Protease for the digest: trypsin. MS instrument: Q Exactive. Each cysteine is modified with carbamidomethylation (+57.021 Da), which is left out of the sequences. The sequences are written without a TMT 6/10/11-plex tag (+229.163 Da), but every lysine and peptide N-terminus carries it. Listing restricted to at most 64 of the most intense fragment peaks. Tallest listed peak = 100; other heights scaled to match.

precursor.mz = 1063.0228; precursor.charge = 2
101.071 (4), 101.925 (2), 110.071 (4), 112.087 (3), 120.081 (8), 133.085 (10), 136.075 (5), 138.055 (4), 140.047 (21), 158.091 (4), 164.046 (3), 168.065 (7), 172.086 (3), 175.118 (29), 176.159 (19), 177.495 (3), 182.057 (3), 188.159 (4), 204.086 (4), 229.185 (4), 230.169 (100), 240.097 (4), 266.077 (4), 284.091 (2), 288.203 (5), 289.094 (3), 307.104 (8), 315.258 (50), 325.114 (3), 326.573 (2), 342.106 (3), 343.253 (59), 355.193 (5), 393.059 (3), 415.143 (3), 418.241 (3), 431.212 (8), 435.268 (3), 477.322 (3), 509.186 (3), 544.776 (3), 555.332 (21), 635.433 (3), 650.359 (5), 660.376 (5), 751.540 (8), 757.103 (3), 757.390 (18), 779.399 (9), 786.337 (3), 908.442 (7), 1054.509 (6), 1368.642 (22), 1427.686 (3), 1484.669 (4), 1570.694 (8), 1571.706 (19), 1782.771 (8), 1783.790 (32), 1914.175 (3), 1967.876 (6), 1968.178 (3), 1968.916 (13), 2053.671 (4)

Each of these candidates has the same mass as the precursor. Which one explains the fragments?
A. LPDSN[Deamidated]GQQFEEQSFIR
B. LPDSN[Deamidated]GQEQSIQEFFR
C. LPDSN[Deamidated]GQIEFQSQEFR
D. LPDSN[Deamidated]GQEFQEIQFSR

Option A. Number of matched b and y ions: 12 for A, 7 for B, 7 for C and 9 for D.

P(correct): 0.98
Fragment ions:
mz,ion
175.118,y1
288.203,y2
435.268,y3
650.359,y5
779.399,y6
908.442,y7
1368.642,y11
1570.694,y13
1782.771,y15
343.253,b1
555.332,b3
757.390,b5
158.091,y1-NH3
418.241,y3-NH3
315.258,a1
1054.509,precursor-NH3++
415.143,internal-PDSN[Deamidated]
101.071,imm. Q
112.087,imm. R-NH3
120.081,imm. F
230.169,whole tag